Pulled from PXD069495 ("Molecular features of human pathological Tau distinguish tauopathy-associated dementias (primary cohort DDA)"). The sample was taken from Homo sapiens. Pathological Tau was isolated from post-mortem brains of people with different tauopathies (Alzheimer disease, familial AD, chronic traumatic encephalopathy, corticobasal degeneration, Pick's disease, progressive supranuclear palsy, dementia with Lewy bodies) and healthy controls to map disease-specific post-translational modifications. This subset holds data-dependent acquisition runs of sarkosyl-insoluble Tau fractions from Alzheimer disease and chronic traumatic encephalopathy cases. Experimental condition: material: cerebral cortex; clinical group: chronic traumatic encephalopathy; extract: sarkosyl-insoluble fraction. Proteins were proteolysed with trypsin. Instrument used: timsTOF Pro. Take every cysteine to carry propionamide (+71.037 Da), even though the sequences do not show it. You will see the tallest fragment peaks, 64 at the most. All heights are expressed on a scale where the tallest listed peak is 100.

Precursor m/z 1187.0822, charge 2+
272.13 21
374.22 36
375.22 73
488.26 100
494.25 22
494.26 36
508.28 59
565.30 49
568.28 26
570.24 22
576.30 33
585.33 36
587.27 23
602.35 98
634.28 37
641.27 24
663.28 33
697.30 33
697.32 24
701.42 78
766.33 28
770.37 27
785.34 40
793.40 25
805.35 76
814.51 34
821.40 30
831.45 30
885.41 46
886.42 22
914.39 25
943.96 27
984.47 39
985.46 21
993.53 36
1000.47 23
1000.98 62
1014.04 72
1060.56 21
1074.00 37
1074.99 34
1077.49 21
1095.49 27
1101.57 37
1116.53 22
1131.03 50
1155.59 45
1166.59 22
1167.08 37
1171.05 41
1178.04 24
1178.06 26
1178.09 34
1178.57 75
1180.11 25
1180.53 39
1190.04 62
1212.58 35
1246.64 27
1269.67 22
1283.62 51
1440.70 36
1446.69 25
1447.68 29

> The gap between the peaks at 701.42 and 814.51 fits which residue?
Difference 113.09, in line with leucine or isoleucine (L/I) (residue mass 113.08).

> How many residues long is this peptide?
Length: 21 residues.

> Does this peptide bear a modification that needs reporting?
The answer is yes: oxidation on M3.

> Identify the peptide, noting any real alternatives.
LLM(+15.99)NPANDGGQWDMLVNIVEK - 0.99

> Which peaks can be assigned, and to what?
375.22 [y3 +VEK] | 602.35 [y5 +NI] | 701.42 [y6 +V] | 814.51 [y7 +L] | 1060.56 [y9 +DM] | 1246.64 [y10 +W] | 1000.47 [y18²⁺] | 1074.00 [y19²⁺ +M(+15.99)] | 374.22 [b3 +LLM(+15.99)] | 488.26 [b4 +N] | 770.37 [b7 +PAN] | 885.41 [b8 +D] | 585.33 [y5-NH3] | 793.40 [y14-H2O²⁺] | 886.42 [y16-NH3²⁺] | 568.28 [b5-NH3] | 1178.09 [precursor-H2O²⁺] | 1178.57 [precursor-NH3²⁺]

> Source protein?
Bleomycin hydrolase (BLMH, Q13867), residues 136 to 156.

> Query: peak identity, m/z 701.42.
m/z 701.42 = y6; the last 6 residues (VNIVEK), charge 1+.